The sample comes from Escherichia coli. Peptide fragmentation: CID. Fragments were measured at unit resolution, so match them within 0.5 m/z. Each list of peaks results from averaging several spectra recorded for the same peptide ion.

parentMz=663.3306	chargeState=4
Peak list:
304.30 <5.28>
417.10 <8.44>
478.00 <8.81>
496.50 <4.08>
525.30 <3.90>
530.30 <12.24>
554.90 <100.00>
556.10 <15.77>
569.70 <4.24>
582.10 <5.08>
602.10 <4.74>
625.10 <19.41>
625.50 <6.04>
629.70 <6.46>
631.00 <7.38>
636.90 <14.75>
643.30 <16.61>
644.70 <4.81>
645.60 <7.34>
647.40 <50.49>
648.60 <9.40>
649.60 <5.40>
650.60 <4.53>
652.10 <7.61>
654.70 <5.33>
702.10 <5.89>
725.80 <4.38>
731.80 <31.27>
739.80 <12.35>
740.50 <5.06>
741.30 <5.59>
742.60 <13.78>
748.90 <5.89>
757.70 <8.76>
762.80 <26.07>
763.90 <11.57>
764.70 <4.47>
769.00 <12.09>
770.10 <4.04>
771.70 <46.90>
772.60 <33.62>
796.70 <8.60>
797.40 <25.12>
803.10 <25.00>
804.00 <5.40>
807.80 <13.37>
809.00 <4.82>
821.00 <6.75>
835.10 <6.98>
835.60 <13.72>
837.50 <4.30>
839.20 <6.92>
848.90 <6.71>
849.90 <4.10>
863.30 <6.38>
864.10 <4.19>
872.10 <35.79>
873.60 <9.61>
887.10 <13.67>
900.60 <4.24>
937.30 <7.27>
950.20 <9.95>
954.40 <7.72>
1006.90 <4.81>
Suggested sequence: MPTIYGVM[Oxidation]THEEHPGPDVLLLER, 65%; or M[Oxidation]PTIYGVMTHEEHPGPDVLLLER, 25%
From protein: Uncharacterized protein YcbJ (ycbJ, P0AB03)
Organism: Escherichia coli
Ions assigned, assuming the first: 304.30 [y2] | 417.10 [y3] | 478.00 [y8++] | 530.30 [y4] | 554.90 [y10++] | 625.50 [y5-H2O] | 643.30 [y5] | 742.60 [y6] | 771.70 [b13++] | 848.90 [b15++]